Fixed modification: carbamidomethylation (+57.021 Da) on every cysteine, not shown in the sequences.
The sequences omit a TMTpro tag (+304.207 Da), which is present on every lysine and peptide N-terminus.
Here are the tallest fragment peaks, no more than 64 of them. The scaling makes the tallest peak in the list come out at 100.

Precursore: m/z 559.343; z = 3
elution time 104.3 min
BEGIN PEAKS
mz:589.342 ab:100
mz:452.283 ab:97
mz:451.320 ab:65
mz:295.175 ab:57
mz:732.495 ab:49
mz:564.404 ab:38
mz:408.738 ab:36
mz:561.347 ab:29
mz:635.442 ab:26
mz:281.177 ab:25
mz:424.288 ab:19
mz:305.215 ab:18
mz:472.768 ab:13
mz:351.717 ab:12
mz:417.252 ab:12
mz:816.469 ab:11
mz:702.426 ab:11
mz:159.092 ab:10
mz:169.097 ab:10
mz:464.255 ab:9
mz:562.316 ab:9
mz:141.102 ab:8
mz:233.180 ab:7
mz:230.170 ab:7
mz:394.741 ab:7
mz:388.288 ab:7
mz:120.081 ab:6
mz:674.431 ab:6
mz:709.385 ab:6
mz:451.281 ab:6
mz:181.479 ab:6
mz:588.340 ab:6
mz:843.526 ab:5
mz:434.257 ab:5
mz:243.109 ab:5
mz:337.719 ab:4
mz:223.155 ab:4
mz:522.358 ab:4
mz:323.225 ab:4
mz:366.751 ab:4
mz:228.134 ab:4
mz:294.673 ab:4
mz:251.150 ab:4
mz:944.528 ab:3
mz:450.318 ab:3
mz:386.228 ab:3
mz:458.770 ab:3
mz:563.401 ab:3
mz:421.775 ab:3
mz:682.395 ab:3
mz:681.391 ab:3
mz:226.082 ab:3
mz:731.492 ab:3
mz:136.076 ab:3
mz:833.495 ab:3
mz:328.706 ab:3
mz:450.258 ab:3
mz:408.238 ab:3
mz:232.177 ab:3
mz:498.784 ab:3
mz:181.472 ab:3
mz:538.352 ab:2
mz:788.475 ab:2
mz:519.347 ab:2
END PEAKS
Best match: FHINQPALK (confidence 99%)
Elemental formula: C66[13C]14H128N16[15N]4O18 | Theoretical neutral mass: 1675.0067 Da | Intensity explained: 78% | Backbone bonds with an ion: 8 of 8 | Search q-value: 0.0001 | Residues the ladder does not order: none
Assigned peaks: 451.32 (y(1)), 564.40 (y(2)), 635.44 (y(3)), 732.50 (y(4)), 366.75 (y(4)++), 452.28 (b(1)), 589.34 (b(2)), 295.18 (b(2)++), 702.43 (b(3)), 351.72 (b(3)++), 816.47 (b(4)), 408.74 (b(4)++), 944.53 (b(5)), 472.77 (b(5)++), 843.53 (y(5)-NH3), 464.26 (b(5)-NH3++), 424.29 (a(1)), 561.35 (a(2)), 674.43 (a(3)), 788.48 (a(4)), 141.10 (internal PA-CO), 169.10 (internal PA), 223.16 (internal HI-CO), 228.13 (internal IN), 243.11 (internal NQ), 251.15 (internal HI), 120.08 (imm(F)), 305.22 (tag ion)

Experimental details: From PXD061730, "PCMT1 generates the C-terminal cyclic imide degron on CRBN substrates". Organisms in this study: Homo sapiens and Mus musculus. Experimental condition: run type: fraction series; material: hippocampus; tmt channels: wild type and Crbn knockout mice (4 each); fraction: 7. Protein digestion was performed with trypsin. Note that the data were acquired on Orbitrap Eclipse with HCD fragmentation.